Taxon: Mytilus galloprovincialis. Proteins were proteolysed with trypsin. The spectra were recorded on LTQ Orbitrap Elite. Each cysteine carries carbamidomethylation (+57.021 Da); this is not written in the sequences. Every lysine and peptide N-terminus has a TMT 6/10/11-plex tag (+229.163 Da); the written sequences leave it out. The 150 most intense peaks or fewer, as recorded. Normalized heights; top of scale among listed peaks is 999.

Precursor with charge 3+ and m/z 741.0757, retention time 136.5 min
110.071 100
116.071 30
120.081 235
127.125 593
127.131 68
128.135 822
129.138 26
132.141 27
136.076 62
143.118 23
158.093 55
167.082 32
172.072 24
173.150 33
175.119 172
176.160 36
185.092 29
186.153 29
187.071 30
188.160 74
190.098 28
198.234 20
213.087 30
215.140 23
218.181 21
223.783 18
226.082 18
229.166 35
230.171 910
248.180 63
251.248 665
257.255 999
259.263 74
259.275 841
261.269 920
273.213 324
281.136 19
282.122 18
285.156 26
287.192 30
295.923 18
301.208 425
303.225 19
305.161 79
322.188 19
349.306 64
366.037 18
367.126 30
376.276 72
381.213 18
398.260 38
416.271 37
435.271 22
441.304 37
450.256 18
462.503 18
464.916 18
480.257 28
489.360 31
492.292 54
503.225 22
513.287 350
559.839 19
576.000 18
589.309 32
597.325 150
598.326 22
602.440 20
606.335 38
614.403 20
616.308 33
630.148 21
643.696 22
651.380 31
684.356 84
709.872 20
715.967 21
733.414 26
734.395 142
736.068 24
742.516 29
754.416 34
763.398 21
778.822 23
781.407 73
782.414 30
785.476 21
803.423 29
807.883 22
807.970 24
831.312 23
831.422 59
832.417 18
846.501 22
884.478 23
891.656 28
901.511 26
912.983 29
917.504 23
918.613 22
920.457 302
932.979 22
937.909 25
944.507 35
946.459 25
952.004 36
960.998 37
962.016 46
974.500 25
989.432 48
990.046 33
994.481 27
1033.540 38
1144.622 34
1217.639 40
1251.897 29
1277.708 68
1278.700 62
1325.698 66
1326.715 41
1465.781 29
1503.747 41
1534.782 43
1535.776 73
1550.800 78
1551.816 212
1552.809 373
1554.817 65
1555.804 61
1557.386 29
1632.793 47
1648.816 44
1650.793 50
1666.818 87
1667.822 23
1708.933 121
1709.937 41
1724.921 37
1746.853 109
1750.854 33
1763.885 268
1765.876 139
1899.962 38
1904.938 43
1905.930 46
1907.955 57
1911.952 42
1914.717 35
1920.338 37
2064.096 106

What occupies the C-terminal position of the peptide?
Arginine (R).

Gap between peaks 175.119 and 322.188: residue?
The gap amounts to 147.069; the matching residue is phenylalanine (F) at residue mass 147.068.

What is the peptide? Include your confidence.
APN[+0.9840]GNFLKGEQNGLFR
Conf.: very strong

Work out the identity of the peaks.
  120.08 immonium F
  127.13 reporter ion
  127.13 reporter ion
  128.14 reporter ion
  129.14 reporter ion
  158.09 y1-NH3
  175.12 y1
  230.17 tag ion
  273.21 a1
  285.16 internal NGL
  301.21 b1
  305.16 y2-NH3
  322.19 y2
  398.26 b2
  435.27 y3
  492.29 y4
  513.29 b3
  589.31 y5-NH3
  606.34 y5
  651.38 b8^2
  684.36 b5
  734.40 y6
  803.42 a6
  831.42 b6
  920.46 y8
  944.51 b7
  952.00 y15-H2O^2
  1277.71 y9
  1278.70 y9 13C
  1708.93 y13
  1709.94 y13 13C

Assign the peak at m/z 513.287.
m/z: 513.287 | Ion: b3 | Description: the first 3 residues (APN), charge 1+

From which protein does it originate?
Fascin (MGAL_10B027908, A0A8B6FU64), residues 473 to 488; the same sequence is also encoded elsewhere (other genes: 1).

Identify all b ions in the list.
b1, b2, b3, b5, b6, b7 and b8.

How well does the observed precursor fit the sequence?
Calculated m/z: 741.0758; error: -0.2 ppm.